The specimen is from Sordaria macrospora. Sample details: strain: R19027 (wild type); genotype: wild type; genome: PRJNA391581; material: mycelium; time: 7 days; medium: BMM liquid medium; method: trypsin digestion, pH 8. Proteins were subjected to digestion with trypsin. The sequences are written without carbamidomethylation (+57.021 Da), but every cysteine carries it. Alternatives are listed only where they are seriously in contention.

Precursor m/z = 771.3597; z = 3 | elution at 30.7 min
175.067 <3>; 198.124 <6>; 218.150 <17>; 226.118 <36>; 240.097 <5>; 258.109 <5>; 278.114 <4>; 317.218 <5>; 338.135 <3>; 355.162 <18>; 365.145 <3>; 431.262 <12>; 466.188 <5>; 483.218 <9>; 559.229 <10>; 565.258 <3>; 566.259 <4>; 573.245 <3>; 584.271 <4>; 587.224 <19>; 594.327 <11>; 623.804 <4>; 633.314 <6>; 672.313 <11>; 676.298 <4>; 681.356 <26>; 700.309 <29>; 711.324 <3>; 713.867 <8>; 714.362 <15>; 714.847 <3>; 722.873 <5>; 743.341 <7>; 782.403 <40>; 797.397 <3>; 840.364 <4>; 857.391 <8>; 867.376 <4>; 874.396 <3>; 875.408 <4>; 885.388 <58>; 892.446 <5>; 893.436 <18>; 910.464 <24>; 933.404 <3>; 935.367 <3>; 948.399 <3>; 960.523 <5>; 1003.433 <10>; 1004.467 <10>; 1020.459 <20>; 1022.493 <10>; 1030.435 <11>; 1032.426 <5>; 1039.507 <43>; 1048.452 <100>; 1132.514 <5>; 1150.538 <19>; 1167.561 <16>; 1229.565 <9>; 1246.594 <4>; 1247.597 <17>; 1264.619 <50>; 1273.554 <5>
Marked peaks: y2 +AK 218.150, y3 +V 317.218, y4 +N 431.262, y5 +Y 594.327, y6 +S 681.356, y7 +T 782.403, y8 +Q 910.464, y9 +E 1039.507, y10 +Q 1167.561, y11 +P 1264.619, b6 587.224, b7 +I 700.309, b9 +AN 885.388, b10 +Y 1048.452, b12 +PQ 1273.554, y8-H2O 892.446, y8-NH3 893.436, y10-NH3 1150.538, y11-H2O 1246.594, y11-NH3 1247.597, y11-H2O 2+ 623.804, b9-H2O 867.376, b10-H2O 1030.435, a3 278.114, a6 559.229, a7 672.313, a9 857.391, a10 1020.459, int. PQ-CO 198.124, int. PQ 226.118, int. QE-H2O 240.097, int. QE 258.109, int. PQE 355.162, int. SYN 365.145, int. PQEQ 483.218, int. PQEQT 584.271
Ranked matches: {"SSMSGHIANYPQEQTSYNVAK": "very strong"}
PTMs: none
Matched intensity: 82%
Bonds covered: 13 of 20
Organism: Sordaria macrospora
Specificity: one end was not made by the enzyme